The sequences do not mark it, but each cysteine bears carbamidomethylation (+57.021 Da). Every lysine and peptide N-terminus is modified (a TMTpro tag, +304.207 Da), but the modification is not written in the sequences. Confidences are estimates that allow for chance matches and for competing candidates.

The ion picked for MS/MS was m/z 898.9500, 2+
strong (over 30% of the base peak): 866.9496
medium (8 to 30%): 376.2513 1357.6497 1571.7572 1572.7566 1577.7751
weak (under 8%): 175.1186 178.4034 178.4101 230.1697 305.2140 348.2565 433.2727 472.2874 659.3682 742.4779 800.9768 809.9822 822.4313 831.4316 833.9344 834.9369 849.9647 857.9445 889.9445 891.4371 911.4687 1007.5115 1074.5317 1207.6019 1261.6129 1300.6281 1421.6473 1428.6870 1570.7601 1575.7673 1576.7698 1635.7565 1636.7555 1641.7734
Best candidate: AGPEYGQGM(+15.99)NPISR (99%)
Modifications: oxidation on M9
Calculated mass: 1795.8848 Da
Precursor mass error: +0.4 ppm
Explained intensity: 63%
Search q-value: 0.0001
Source protein: Double-stranded RNA-binding protein Staufen homolog 2 (STAU2, Q9NUL3)
Protein positions: 298-311
Assignments: 866.9496 = precursor-CH4SO 2+, 376.2513 = b(1), 1357.6497 = y(13)-CH4SO, 433.2727 = b(2), 659.3682 = b(4), 1074.5317 = y(10)-CH4SO, 1300.6281 = y(12)-CH4SO, 822.4313 = b(5), 175.1186 = y(1), 1421.6473 = y(13), 348.2565 = a(1), 472.2874 = y(4), 911.4687 = y(9)-CH4SO, 1007.5115 = b(7), 305.2140 = tag ion, 889.9445 = precursor-H2O 2+, 1261.6129 = b(10)-CH4SO

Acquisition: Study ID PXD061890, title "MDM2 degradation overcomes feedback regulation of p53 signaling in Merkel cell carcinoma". Material from Homo sapiens was analysed. Protein digestion was performed with trypsin. Acquisition details: instrument Orbitrap Fusion Lumos, fragmentation HCD.